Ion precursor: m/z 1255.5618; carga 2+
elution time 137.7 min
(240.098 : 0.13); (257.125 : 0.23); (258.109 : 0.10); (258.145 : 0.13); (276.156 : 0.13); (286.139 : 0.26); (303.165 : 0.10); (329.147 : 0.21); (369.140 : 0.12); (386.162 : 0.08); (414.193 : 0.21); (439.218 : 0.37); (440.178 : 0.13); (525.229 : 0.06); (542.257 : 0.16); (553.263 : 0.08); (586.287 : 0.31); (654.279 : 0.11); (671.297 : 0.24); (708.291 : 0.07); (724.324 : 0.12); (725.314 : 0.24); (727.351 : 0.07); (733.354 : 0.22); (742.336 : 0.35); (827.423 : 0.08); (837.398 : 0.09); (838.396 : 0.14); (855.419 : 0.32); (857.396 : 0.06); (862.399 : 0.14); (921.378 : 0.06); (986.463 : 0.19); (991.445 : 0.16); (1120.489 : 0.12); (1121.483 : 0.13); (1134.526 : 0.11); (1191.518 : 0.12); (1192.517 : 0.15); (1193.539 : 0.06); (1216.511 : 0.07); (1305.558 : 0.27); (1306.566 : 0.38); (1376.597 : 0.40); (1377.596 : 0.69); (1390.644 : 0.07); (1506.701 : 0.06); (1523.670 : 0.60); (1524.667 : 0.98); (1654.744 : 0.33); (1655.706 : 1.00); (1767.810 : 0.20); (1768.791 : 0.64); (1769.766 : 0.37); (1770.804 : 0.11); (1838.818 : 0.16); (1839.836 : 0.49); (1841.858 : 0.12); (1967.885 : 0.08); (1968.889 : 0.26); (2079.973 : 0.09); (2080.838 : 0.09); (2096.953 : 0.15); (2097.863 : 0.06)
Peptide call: DGLQQEALMFAN[Deamidated]AEEEFFYEK (uncertain, 60%) / DGLQQEALMFANAEEEFFYEK selected as M+1 (outside chance, 20%)
Annotation for the first candidate: {"internal-QE-H2O": 240.098, "internal-QQ": 257.125, "internal-QE": 258.109, "a3": 258.145, "y2": 276.156, "b3": 286.139, "internal-QEA": 329.147, "b4": 414.193, "y3": 439.218, "b5-NH3": 525.229, "b5": 542.257, "y4": 586.287, "b6-NH3": 654.279, "b6": 671.297, "b7-H2O": 724.324, "b7-NH3": 725.314, "y5": 733.354, "b7": 742.336, "a8": 827.423, "b8-H2O": 837.398, "b8-NH3": 838.396, "b8": 855.419, "y6": 862.399, "b9": 986.463, "y7": 991.445, "y8": 1120.489, "y8 13C": 1121.483, "y9": 1191.518, "y9 13C": 1192.517, "y10": 1306.566, "y11": 1377.596, "b13": 1390.644, "y12": 1524.667, "y13": 1655.706, "y14": 1768.791, "y15": 1839.836, "y16": 1968.889, "y17": 2096.953}

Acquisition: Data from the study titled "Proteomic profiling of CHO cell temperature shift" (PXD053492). The sample analysed here came from Cricetulus griseus. Proteins were subjected to digestion with trypsin. Instrument: Orbitrap Eclipse, HCD.